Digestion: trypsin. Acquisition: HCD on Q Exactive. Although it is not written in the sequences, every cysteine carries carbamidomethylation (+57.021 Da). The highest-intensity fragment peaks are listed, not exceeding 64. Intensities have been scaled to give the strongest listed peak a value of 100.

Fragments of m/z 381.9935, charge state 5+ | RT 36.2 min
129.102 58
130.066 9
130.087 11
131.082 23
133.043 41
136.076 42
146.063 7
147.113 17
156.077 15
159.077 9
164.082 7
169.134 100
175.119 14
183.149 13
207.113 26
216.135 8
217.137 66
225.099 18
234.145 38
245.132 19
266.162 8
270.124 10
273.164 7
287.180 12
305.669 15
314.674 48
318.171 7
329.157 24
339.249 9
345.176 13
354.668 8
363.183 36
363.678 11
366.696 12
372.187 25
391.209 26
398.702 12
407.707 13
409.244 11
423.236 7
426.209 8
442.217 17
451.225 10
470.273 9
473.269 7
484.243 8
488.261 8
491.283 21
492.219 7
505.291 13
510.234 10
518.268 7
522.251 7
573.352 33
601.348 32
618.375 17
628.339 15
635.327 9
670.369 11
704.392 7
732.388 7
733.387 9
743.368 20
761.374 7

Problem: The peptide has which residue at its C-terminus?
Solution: K (lysine).

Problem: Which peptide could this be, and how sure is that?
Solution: LMSFRPICSAN(deam)HKESK, 0.99

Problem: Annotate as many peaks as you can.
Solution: 129.102 -> y1-H2O; 130.087 -> y1-NH3; 131.082 -> internal SA-CO; 133.043 -> immonium C(cam); 147.113 -> y1; 159.077 -> internal SA; 216.135 -> y2-H2O; 217.137 -> a2; 234.145 -> y2; 245.132 -> b2; 266.162 -> internal HK; 305.669 -> y5-H2O^2; 314.674 -> y5^2; 318.171 -> b5^2; 345.176 -> y3-H2O; 363.678 -> y6-NH3^2; 366.696 -> b6^2; 372.187 -> y6^2; 391.209 -> internal SFR; 398.702 -> y7-H2O^2; 407.707 -> y7^2; 423.236 -> b7^2; 442.217 -> y8-H2O^2; 451.225 -> y8^2; 473.269 -> y4-H2O; 488.261 -> internal SFRP; 491.283 -> y4; 510.234 -> internal N(deam)HKE; 522.251 -> internal MSFR; 628.339 -> y5; 635.327 -> b5; 704.392 -> a6; 732.388 -> b6; 743.368 -> y6